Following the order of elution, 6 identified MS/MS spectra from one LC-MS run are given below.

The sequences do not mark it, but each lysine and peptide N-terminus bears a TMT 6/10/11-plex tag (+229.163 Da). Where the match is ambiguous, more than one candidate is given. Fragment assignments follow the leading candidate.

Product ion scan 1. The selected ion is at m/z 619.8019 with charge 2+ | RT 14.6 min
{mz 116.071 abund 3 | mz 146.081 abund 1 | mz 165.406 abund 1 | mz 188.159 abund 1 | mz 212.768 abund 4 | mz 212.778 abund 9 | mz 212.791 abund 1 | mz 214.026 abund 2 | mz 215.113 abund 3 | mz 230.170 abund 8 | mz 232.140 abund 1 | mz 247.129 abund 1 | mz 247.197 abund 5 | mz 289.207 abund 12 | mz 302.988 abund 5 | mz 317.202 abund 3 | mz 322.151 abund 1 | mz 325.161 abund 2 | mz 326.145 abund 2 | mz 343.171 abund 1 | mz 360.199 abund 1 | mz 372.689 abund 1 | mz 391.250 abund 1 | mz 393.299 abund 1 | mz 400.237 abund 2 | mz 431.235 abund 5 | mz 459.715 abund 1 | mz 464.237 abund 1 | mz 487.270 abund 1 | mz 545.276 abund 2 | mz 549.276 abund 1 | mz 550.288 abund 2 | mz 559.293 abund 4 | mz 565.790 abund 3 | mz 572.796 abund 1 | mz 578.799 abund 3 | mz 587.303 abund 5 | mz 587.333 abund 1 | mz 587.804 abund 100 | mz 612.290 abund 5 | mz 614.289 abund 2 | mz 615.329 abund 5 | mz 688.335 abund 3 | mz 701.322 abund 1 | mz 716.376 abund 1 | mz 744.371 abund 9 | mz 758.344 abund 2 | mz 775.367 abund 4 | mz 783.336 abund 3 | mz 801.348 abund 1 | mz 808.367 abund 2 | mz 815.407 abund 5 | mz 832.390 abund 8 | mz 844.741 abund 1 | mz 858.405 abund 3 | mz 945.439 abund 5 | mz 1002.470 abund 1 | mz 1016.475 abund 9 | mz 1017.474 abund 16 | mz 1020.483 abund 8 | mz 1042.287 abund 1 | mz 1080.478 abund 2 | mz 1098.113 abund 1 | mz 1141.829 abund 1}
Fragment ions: y2 = 232.140; y3 = 360.199; y4 = 431.235; y6 = 688.335; y7 = 775.367; b1 = 317.202; b2 = 464.237; b5 = 808.367; y2-NH3 = 215.113; y3-NH3 = 343.171; y7-NH3 = 758.344; y8-CH4SO = 858.405; b2-CH4SO = 400.237; b3-CH4SO = 487.270; b4-CH4SO = 615.329; b5-CH4SO = 744.371; b6-CH4SO = 815.407; a1 = 289.207; p-CH4SO++ = 587.804; intact tag = 230.170
Best match: SM(+15.99)SQEAQRG
Estimated probability: 0.90
Alternatives: none
Precursor mass error: -2.5 ppm | Share of listed intensity explained: 56% | Protein: Telethonin (TCAP, F6ZRJ3)

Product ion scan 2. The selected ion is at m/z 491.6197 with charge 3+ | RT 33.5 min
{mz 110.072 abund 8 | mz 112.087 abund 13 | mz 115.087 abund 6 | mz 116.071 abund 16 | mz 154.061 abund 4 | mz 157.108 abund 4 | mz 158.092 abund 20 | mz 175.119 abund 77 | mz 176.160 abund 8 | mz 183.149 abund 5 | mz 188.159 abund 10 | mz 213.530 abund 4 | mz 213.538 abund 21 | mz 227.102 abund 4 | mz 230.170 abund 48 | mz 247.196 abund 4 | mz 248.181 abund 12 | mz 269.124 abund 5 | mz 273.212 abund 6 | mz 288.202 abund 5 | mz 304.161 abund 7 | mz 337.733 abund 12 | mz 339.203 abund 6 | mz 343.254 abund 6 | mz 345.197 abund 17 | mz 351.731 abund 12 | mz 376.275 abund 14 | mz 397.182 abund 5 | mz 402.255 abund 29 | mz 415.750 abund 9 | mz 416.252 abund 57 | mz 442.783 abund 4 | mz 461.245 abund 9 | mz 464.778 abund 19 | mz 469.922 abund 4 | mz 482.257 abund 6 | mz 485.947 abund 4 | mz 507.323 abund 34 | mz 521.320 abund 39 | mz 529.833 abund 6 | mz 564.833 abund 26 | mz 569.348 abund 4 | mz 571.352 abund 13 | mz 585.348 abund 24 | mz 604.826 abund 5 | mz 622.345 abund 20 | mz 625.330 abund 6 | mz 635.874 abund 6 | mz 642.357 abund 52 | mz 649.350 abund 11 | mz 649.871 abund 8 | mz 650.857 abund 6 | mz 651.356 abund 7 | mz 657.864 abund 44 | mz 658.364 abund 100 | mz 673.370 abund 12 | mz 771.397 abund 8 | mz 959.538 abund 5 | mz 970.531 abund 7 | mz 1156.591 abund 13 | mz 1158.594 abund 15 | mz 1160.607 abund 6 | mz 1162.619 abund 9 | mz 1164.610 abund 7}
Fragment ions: y1 = 175.119; y2 = 304.161; y5 = 642.357; y6 = 771.397; y7++ = 564.833; b1 = 345.197; b2++ = 351.731; b3++ = 416.252; b4++ = 464.778; b5++ = 521.320; b6++ = 585.348; b7++ = 649.871; y1-H2O = 157.108; y1-NH3 = 158.092; y5-NH3 = 625.330; p-NH3+++ = 485.947; internal PLQ = 339.203; imm(R-NH3) = 112.087; intact tag = 230.170
Best match: DKEPLQER
Estimated probability: 0.99
Alternatives: none
Precursor mass error: -1.9 ppm | Share of listed intensity explained: 45% | Protein: Myopalladin (MYPN, F7CVQ7)

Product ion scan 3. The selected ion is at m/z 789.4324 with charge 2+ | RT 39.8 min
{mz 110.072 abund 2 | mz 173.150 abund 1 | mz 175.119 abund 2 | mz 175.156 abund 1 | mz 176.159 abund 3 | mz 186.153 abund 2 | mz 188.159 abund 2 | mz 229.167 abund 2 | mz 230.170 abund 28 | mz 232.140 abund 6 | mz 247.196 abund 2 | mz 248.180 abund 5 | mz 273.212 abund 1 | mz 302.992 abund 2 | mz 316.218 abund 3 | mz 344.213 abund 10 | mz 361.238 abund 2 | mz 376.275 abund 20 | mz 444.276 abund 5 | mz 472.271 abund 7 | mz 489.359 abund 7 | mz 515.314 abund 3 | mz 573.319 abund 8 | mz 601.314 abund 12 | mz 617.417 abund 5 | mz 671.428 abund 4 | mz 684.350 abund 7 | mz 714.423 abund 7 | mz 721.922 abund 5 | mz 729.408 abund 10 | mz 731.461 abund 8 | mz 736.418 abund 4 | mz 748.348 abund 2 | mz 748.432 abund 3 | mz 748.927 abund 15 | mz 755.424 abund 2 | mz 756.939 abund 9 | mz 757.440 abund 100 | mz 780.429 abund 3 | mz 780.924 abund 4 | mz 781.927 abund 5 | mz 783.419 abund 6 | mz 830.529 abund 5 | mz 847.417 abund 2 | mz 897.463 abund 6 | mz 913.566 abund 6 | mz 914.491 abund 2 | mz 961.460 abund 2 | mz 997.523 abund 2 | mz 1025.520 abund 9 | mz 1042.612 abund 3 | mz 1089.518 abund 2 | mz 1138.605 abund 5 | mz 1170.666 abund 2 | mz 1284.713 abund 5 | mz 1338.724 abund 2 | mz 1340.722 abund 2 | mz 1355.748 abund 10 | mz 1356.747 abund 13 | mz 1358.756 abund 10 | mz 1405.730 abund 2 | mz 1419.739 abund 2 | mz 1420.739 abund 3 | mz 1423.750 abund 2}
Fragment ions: y1 = 376.275; y2 = 489.359; y3 = 617.417; y4 = 731.461; y5 = 830.529; b1 = 344.213; b2 = 472.271; b3 = 601.314; b4 = 748.348; b5 = 847.417; b6 = 961.460; b7 = 1089.518; y6-CH4SO = 913.566; y7-CH4SO = 1042.612; y8-CH4SO = 1170.666; b4-CH4SO = 684.350; b5-CH4SO = 783.419; b6-CH4SO = 897.463; b7-CH4SO = 1025.520; b8-CH4SO = 1138.605; a1 = 316.218; a2 = 444.276; a3 = 573.319; p-CH4SO++ = 757.440; p-H2O++ = 780.429; p-NH3++ = 780.924; intact tag = 230.170
Best match: NQEM(+15.99)VNQIK
Estimated probability: 0.99
Alternatives: none
Precursor mass error: -9.3 ppm | Share of listed intensity explained: 64% | Protein: Nebulin (NEB, F6U1P4)

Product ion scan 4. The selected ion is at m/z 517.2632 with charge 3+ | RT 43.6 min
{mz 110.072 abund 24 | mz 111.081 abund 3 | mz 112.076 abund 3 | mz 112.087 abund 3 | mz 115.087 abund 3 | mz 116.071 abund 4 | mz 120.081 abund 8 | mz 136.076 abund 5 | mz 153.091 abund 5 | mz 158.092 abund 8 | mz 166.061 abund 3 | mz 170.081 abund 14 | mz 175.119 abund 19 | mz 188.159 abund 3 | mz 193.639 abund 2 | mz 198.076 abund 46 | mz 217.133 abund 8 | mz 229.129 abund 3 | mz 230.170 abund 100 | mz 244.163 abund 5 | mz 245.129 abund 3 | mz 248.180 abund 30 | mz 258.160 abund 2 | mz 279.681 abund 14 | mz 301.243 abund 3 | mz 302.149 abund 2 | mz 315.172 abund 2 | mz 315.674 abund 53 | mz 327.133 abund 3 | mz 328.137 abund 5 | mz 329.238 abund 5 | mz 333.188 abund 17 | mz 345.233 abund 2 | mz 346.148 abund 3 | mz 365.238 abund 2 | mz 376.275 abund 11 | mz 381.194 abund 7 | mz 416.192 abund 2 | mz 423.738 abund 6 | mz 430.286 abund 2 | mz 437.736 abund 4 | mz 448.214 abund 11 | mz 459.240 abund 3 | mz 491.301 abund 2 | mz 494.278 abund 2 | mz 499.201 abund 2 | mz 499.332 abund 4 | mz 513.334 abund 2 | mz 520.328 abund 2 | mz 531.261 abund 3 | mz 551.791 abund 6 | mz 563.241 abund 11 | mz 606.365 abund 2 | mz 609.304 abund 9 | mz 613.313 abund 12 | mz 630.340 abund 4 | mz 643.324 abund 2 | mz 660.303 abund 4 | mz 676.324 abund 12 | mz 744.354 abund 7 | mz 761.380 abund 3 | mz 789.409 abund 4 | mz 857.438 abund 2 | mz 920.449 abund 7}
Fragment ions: y1 = 175.119; y3 = 333.188; y4 = 448.214; y5 = 563.241; y6 = 676.324; y7 = 789.409; y8 = 920.449; b1++ = 193.639; b2++ = 258.160; b3 = 630.340; b3++ = 315.674; b4 = 761.380; b4++ = 381.194; b5++ = 437.736; b6++ = 494.278; b7++ = 551.791; b8++ = 609.304; y1-NH3 = 158.092; y2-NH3 = 229.129; b3-NH3 = 613.313; b4-NH3 = 744.354; b5-NH3 = 857.438; imm(R-NH3) = 112.087; intact tag = 230.170
Best match: REDMILDDSAR
Estimated probability: 0.99
Alternatives: none
Precursor mass error: -5.9 ppm | Share of listed intensity explained: 55% | Protein: Calcium-transporting ATPase (ATP2A1, A0A5F5PZQ9)

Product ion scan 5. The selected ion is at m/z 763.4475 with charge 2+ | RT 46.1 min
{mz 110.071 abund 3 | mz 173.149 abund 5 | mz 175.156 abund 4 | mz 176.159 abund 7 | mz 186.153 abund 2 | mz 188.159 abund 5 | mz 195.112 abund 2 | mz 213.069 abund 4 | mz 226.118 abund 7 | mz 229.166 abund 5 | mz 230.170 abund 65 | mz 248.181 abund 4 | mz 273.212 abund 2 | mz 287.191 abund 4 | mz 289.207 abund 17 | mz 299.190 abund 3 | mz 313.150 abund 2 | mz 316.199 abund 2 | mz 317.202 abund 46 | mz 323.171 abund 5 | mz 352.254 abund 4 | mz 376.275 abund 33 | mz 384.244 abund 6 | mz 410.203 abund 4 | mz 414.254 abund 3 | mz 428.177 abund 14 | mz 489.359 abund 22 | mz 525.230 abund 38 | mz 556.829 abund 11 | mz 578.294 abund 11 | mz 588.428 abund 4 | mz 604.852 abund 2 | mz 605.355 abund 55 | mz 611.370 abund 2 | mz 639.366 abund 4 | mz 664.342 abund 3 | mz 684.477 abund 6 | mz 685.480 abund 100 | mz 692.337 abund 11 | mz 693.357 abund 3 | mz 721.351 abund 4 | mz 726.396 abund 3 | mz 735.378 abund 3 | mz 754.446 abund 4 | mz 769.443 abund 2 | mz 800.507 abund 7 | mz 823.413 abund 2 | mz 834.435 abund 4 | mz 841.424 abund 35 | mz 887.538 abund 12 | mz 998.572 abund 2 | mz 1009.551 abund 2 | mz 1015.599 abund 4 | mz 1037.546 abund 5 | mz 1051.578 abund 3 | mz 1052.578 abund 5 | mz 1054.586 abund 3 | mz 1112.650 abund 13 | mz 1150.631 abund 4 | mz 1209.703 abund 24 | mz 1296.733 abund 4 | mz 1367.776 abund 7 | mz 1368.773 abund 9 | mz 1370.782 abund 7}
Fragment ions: y1 = 376.275; y2 = 489.359; y3 = 588.428; y4 = 685.480; y5 = 800.507; y6 = 887.538; y7 = 1015.599; y8 = 1112.650; y8++ = 556.829; y9 = 1209.703; y9++ = 605.355; b1 = 317.202; b2 = 414.254; b4 = 639.366; b5 = 726.396; b6 = 841.424; b8 = 1037.546; b9 = 1150.631; y7-NH3 = 998.572; b6-H2O = 823.413; a1 = 289.207; a4 = 611.370; a8 = 1009.551; p-H2O++ = 754.446; internal PP = 195.112; internal PQ = 226.118; internal PQS = 313.150; internal PPQ = 323.171; internal PPQS = 410.203; internal PQSD = 428.177; internal PPQSD = 525.230; intact tag = 230.170
Best match: SPPQSDPVLK
Estimated probability: 0.99
Alternatives: none
Precursor mass error: -7.4 ppm | Share of listed intensity explained: 79% | Protein: Glyoxalase domain-containing protein 4 (GLOD4, K9KCF1)

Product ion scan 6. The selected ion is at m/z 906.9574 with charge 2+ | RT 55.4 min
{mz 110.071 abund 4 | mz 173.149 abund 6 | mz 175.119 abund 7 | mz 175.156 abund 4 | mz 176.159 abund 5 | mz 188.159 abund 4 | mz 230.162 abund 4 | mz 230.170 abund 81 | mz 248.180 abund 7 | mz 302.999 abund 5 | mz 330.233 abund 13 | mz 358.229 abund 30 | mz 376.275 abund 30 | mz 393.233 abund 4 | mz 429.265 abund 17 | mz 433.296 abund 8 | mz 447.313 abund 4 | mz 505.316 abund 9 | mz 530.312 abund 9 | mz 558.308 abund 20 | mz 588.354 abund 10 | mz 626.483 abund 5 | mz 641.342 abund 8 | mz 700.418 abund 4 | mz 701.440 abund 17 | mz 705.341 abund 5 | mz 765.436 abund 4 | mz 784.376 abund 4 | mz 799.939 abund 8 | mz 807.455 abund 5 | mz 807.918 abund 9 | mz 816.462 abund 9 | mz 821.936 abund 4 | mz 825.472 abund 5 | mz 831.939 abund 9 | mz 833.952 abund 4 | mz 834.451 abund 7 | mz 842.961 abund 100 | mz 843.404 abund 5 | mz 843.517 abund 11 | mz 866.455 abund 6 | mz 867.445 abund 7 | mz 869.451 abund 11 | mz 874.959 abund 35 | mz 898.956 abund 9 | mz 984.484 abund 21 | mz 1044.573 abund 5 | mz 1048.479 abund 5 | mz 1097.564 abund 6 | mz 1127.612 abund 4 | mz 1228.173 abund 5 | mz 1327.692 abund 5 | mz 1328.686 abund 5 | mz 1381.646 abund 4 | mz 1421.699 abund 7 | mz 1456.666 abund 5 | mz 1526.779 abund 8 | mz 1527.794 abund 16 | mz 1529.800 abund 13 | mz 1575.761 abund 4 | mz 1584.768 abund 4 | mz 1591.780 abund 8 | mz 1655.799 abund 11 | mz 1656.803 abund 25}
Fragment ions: y1 = 376.275; y2 = 505.316; y4 = 765.436; b1 = 358.229; b2 = 429.265; b3 = 558.308; b4 = 705.341; b7 = 1048.479; y3-CH4SO = 588.354; y4-CH4SO = 701.440; y5-CH4SO = 816.462; y7-CH4SO = 1044.573; b4-CH4SO = 641.342; b6-CH4SO = 869.451; b7-CH4SO = 984.484; b8-CH4SO = 1097.564; a1 = 330.233; a3 = 530.312; p-CH4SO++ = 874.959; intact tag = 230.170
Best match: QAEM(+15.99)LDDLM(+15.99)EK
Estimated probability: 0.99
Alternatives: none
Precursor mass error: -2.7 ppm | Share of listed intensity explained: 47% | Protein: Adenylate kinase 2, mitochondrial (AK2, F6XJN4)

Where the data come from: organism=Equus caballus. Experimental condition: strain: Warmblood; material: gluteus medius muscle; mixed groups: myofibrillar myopathy and control horses in one TMT10 set; extract: RIPA buffer protein extract, tryptic peptides. Protease used: trypsin. MS used: Q Exactive HF.